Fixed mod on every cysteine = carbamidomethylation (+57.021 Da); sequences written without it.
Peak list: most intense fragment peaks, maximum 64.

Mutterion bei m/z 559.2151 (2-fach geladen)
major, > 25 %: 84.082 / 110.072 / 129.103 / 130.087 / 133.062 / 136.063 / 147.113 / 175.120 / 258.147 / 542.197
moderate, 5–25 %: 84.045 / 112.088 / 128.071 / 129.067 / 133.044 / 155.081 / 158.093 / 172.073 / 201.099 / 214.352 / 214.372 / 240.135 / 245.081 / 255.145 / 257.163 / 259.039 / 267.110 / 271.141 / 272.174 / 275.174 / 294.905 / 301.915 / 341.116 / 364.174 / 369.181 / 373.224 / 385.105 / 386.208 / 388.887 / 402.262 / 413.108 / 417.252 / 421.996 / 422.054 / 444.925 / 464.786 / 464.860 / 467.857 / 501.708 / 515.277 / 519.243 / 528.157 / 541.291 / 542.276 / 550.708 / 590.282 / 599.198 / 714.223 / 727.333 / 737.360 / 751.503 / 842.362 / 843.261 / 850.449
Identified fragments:
- y1, 147.113
- y2, 275.174
- y4, 519.243
- y5, 590.282
- y6, 727.333
- y6^2+, 364.174
- y7, 842.362
- y8^2+, 501.708
- b4, 528.157
- b5, 599.198
- b6, 714.223
- b7, 843.261
- y1-H2O, 129.103
- y1-NH3, 130.087
- y2-H2O, 257.163
- y2-NH3, 258.147
- y3-H2O, 386.208
- prec-NH3^2+, 550.708
- imm E-H2O, 84.045
- imm K-NH3, 84.082
- imm H, 110.072
- imm C(cam), 133.044
ID: DCDHADEQK (prob. 99%)
Modifications: only the fixed ones | Precursor error: +1.3 ppm | Protein: CCHC-type zinc finger nucleic acid binding protein (CNBP, P62633) | Residues: 110-118 | Protein's organism: Homo sapiens | Observed mass: 1116.416 Da

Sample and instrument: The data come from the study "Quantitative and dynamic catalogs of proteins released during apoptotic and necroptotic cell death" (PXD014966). Species of origin: Homo sapiens. Sample conditions: time: 7 h; method: label-free. Digestion was done with trypsin. Peptides were fragmented with HCD.